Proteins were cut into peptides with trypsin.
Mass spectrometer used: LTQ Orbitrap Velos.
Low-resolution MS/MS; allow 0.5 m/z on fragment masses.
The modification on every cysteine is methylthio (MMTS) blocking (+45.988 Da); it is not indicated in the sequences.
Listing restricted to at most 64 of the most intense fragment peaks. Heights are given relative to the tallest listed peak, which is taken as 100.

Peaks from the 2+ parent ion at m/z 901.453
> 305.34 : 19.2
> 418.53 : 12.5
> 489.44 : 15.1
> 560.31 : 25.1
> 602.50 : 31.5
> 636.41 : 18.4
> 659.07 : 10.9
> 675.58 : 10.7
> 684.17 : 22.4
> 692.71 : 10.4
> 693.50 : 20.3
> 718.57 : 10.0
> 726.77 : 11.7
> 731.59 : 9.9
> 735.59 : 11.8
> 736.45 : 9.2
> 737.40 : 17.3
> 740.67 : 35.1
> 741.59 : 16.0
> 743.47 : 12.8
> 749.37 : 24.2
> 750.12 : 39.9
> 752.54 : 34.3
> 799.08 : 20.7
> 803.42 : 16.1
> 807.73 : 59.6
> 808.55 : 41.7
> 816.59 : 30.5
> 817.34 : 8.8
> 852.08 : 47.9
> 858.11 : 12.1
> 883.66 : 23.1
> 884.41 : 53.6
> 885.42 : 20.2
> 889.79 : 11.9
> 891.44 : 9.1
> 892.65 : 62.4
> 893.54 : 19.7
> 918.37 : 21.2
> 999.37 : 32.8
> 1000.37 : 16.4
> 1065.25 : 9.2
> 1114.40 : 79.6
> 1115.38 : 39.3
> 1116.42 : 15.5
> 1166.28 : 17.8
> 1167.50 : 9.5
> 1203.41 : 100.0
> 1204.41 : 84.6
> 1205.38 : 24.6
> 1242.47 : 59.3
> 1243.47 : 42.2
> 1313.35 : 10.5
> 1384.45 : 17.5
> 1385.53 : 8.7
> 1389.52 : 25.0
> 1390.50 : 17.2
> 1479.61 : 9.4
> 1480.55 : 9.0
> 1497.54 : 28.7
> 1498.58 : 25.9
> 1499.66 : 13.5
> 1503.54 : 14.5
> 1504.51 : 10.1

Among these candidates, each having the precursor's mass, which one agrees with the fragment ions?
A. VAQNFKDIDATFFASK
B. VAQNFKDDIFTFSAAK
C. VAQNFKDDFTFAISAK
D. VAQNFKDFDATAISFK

Pick C, VAQNFKDDFTFAISAK. Number of matched b and y ions: 16 for A, 12 for B, 24 for C and 12 for D.

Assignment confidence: fairly high
Annotation:
m/z 692.71: b12^2+
m/z 737.40: y7
m/z 749.37: b13^2+
m/z 752.54: y13^2+
m/z 803.42: b7
m/z 816.59: y14^2+
m/z 852.08: y15^2+
m/z 884.41: y8
m/z 885.42: y8 13C
m/z 892.65: prec-18^2+
m/z 918.37: b8
m/z 999.37: y9
m/z 1000.37: y9 13C
m/z 1065.25: b9
m/z 1114.40: y10
m/z 1115.38: y10 13C
m/z 1166.28: b10
m/z 1242.47: y11
m/z 1243.47: y11 13C
m/z 1313.35: b11
m/z 1384.45: b12
m/z 1385.53: b12 13C
m/z 1389.52: y12
m/z 1390.50: y12 13C
m/z 1479.61: b13-18
m/z 1497.54: b13
m/z 1498.58: b13 13C
m/z 1503.54: y13
m/z 1504.51: y13 13C